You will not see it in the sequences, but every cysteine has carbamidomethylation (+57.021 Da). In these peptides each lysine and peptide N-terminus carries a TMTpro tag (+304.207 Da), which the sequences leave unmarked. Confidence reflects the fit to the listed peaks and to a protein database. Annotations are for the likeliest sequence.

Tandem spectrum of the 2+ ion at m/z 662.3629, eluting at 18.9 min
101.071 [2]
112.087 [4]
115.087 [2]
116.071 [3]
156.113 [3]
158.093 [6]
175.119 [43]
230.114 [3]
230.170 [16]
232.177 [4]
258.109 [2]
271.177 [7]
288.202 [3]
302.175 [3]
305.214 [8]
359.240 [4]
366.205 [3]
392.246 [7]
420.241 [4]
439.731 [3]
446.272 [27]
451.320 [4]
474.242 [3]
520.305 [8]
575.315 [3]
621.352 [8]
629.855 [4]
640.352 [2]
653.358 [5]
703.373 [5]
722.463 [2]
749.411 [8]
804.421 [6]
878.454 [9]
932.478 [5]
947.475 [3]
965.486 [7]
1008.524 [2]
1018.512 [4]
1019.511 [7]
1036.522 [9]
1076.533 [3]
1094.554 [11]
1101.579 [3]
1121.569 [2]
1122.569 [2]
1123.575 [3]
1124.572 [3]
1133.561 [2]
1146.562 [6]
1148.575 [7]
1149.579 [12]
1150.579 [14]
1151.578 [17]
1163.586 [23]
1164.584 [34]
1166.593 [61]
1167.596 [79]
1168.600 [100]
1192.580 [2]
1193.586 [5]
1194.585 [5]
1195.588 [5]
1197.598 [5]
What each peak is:
ion	m/z
y1	175.119
y2	288.202
y3	359.240
y4	446.272
y5	575.315
y6	703.373
y7	804.421
y8	932.478
b1	392.246
b2	520.305
b3	621.352
b4	749.411
b5	878.454
b6	965.486
b7	1036.522
y1-NH3	158.093
y2-NH3	271.177
b6-H2O	947.475
b7-H2O	1018.512
a7	1008.524
precursor-H2O++	653.358
imm Q	101.071
imm R-NH3	112.087
tag ion	305.214
Likeliest peptide: SQTQESAIR
Match probability: 99%
Other contenders: nothing close
Mods: only the fixed ones | Calculated monoisotopic mass: 1322.7115 Da | Matched intensity: 29% | Bond coverage: 8 of 8 | Observed mass: 1322.711 Da | Specificity: one end was not made by the enzyme | Stretches of unproven order: none

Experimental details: The sample derives from Arabidopsis thaliana. The study asks how autophagy contributes to acquired thermotolerance in Arabidopsis lacking the HSP70 co-chaperone FES1a. atg7 and atg7 fes1a seedlings were heat-acclimated, exposed to lethal heat stress and allowed to recover for 24 h, with unstressed seedlings as controls, in three biological replicates. Proteomes were compared by TMT quantitative proteomics. Nine-day-old seedlings were lysed in SDT buffer, digested with trypsin by FASP, and 100 µg peptides per sample were TMT-labelled. The pooled peptides were fractionated and analysed by LC-MS/MS on a Q Exactive HF. Conditions of this sample: material: seedlings; medium: MS solid medium. The peptides come from proteins digested with trypsin. The peptide ions were fragmented by HCD; the mass spectrometer was Q Exactive HF.